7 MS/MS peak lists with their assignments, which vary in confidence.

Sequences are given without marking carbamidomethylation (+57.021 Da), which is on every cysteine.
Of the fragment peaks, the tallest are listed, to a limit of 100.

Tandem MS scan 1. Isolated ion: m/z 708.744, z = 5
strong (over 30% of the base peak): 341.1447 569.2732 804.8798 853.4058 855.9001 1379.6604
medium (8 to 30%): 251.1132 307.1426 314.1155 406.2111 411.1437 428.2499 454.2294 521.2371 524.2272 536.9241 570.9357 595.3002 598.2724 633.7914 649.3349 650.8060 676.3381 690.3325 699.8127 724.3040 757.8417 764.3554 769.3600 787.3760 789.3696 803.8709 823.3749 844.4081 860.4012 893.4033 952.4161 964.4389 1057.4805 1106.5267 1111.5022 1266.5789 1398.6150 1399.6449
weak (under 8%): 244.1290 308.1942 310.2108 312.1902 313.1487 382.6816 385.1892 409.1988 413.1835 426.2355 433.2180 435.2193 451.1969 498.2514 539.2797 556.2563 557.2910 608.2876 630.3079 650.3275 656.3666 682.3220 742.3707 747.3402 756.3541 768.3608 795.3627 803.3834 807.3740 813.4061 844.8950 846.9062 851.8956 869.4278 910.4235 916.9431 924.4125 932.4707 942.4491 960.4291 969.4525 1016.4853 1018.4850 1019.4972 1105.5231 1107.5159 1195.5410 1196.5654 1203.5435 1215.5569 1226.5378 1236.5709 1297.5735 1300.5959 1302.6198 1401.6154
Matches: none found
Neutral mass: 3538.684 Da

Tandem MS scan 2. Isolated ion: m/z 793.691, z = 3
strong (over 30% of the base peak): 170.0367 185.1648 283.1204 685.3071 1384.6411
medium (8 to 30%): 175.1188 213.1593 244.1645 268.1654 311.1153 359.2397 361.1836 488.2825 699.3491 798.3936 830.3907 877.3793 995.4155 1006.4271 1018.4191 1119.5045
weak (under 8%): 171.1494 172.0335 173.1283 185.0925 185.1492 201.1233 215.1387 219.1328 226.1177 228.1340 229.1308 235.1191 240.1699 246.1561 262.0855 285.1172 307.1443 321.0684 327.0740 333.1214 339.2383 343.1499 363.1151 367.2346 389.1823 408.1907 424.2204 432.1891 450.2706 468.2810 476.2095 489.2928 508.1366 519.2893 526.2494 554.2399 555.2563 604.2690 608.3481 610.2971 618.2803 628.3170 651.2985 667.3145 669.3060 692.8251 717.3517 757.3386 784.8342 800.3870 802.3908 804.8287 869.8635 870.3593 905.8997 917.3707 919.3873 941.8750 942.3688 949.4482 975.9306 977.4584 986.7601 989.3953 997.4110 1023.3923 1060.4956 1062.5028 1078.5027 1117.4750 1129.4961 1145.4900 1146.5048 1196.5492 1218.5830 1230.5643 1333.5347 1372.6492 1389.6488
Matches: not identified
Neutral mass: 2378.051 Da

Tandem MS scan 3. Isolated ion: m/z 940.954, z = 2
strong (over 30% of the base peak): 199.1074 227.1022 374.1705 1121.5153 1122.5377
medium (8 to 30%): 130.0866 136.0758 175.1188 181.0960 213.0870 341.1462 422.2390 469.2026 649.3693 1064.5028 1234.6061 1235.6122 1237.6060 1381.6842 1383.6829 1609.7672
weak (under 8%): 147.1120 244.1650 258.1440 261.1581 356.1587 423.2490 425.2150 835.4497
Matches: unknown
Neutral mass: 1879.893 Da

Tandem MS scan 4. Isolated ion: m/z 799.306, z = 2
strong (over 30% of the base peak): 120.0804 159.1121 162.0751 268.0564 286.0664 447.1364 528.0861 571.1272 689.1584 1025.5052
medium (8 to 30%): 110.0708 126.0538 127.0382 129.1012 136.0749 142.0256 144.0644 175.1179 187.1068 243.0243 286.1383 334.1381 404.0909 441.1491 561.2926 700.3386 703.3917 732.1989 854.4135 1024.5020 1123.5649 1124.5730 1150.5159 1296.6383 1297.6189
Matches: unassigned
Neutral mass: 1596.597 Da

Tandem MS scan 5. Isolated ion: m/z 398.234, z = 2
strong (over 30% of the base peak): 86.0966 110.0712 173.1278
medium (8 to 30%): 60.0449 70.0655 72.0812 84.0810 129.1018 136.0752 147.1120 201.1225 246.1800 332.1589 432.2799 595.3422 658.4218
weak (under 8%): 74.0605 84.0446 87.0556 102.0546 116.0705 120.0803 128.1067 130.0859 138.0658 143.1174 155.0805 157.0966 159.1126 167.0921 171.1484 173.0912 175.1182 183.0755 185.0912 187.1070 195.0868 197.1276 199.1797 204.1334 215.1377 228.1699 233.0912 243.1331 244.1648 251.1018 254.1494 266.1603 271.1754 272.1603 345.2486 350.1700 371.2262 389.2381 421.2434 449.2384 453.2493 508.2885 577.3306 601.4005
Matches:
1. SLYSVVK: 90%
Chemical formula: C37H62N8O11
Neutral mass: 794.453 Da
Annotation: a1 (60.0449), imm(V) (72.0812), imm(K-17) (84.0810), imm(L/I) (86.0966), y1-18 (129.1018), y1-17 (130.0859), imm(Y) (136.0752), y1 (147.1120), internal SV-28 (159.1126), a2 (173.1278), internal SV (187.1070), b2 (201.1225), y2-18 (228.1699), internal YS-18 (233.0912), y2 (246.1800), internal YS (251.1018), internal YSV-18 (332.1589), y3 (345.2486), internal YSV (350.1700), y4 (432.2799), internal YSVV (449.2384), y5-18 (577.3306), y5 (595.3422)

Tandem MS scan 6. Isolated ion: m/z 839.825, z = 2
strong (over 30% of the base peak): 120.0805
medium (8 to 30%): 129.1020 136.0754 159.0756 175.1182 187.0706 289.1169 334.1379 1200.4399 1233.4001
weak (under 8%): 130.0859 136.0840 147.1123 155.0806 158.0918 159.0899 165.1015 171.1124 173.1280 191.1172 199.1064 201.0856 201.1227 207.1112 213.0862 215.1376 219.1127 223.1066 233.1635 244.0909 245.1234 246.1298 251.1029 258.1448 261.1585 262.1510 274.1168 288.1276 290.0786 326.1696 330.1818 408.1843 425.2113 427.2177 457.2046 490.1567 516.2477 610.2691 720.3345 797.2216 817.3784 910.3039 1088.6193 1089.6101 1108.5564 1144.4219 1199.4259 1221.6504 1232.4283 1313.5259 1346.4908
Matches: no confident match
Neutral mass: 1677.635 Da

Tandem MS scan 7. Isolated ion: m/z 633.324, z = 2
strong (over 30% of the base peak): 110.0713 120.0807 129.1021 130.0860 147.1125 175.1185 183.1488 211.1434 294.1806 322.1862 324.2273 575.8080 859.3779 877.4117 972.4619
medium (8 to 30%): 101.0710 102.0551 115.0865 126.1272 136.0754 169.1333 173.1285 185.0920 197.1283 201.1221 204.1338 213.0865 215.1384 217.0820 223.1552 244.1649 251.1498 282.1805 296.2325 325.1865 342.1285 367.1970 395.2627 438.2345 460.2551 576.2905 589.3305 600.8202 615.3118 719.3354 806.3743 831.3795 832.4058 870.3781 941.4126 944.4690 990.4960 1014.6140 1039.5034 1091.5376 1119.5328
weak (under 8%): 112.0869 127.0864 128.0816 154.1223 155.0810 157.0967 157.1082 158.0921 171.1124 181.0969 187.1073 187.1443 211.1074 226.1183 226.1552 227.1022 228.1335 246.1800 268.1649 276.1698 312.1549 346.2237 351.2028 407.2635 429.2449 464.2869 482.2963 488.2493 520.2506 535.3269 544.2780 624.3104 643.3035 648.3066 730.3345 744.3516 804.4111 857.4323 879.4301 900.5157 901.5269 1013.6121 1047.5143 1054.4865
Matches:
1. DERLESELFK: 90%
Chemical formula: C55H88N14O20
Neutral mass: 1264.633 Da
Annotation: imm(E) (102.0551), imm(R-17) (112.0869), imm(F) (120.0807), y1-18 (129.1021), y1-17 (130.0860), y1 (147.1125), a2 (217.0820), y2-18 (276.1698), y2 (294.1806), y3 (407.2635), y9^2 (575.8080), a5 (615.3118), precursor-18^2 (624.3104), b5 (643.3035), b6 (730.3345), a7 (831.3795), b7 (859.3779), a8 (944.4690), b8 (972.4619), a9 (1091.5376), b9 (1119.5328)

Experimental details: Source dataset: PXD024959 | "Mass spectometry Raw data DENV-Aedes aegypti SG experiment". The study's record names Aedes aegypti and Dengue virus. Peptides were generated by digestion with trypsin.